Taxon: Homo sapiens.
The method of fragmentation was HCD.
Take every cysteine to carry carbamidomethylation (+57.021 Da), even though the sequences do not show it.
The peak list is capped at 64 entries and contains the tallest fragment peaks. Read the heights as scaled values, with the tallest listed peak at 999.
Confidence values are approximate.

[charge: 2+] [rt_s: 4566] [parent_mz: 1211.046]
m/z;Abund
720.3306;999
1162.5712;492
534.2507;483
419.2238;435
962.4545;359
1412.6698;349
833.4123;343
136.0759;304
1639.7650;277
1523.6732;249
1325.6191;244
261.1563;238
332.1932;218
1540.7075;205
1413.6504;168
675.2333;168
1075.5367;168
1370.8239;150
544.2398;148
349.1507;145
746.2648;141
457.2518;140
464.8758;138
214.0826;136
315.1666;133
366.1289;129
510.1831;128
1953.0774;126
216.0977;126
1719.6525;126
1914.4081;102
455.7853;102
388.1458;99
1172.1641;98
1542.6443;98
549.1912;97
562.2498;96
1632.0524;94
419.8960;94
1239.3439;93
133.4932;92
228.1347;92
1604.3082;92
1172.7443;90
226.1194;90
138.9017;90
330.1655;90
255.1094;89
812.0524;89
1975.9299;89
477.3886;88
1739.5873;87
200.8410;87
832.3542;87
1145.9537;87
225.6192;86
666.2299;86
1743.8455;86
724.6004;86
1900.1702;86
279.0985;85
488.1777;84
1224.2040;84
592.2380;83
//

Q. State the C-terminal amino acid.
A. Lysine (K).

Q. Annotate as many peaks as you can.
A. 261.1563: y2; 332.1932: y3; 419.2238: y4; 534.2507: y5; 720.3306: y6; 833.4123: y7; 962.4545: y8; 1075.5367: y9; 1162.5712: y10; 1325.6191: y11; 1412.6698: y12; 1540.7075: y13; 510.1831: b5; 315.1666: y3-NH3; 214.0826: b3-H2O; 549.1912: b6-H2O; 216.0977: internal-QS; 228.1347: internal-VQ; 279.0985: internal-YD; 330.1655: internal-SIE; 366.1289: internal-SYD; 388.1458: internal-DSAN; 544.2398: internal-EIWD; 136.0759: imm. Y

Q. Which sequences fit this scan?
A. GSSYDGGSAVQSYSIEIWDSANK - secure